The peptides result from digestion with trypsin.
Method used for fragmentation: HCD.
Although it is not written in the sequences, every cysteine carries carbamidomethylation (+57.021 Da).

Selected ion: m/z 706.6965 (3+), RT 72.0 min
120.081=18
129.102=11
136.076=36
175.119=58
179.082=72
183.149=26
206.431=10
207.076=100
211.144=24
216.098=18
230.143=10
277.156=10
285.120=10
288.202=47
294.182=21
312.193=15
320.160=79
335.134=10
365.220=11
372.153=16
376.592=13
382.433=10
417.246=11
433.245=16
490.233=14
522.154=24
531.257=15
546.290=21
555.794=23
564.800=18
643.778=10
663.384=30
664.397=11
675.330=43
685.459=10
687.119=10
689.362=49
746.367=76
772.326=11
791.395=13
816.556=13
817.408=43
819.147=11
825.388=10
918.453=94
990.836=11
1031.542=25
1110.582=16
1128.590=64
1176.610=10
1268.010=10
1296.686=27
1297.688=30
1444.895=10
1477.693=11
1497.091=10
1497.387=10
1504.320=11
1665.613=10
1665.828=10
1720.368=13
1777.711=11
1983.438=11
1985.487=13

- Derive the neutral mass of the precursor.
  Neutral mass = 3 × (m/z − 1.00728) = 2117.068 Da.

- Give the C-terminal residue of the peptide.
  That is arginine (R).

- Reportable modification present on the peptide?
  Yes. Modification list: carbamylation on the N-terminus.

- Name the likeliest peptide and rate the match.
  (+43.01)-YLLSQSSPAPLTAAEEELR
Assignment confidence: 99%

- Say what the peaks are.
  175.119 → y1
288.202 → y2
417.246 → y3
546.290 → y4
675.330 → y5
746.367 → y6
817.408 → y7
918.453 → y8
1031.542 → y9
1128.590 → y10
564.800 → y10 2+
1296.686 → y12
207.076 → b1
320.160 → b2
433.245 → b3
1110.582 → y10-H2O
555.794 → y10-H2O 2+
791.395 → y15-NH3 2+
179.082 → a1
183.149 → internal-PL-CO
211.144 → internal-PL
216.098 → internal-SQ
294.182 → internal-PLT-H2O
312.193 → internal-PLT
136.076 → Imm-Y
1297.688 → y12 isotope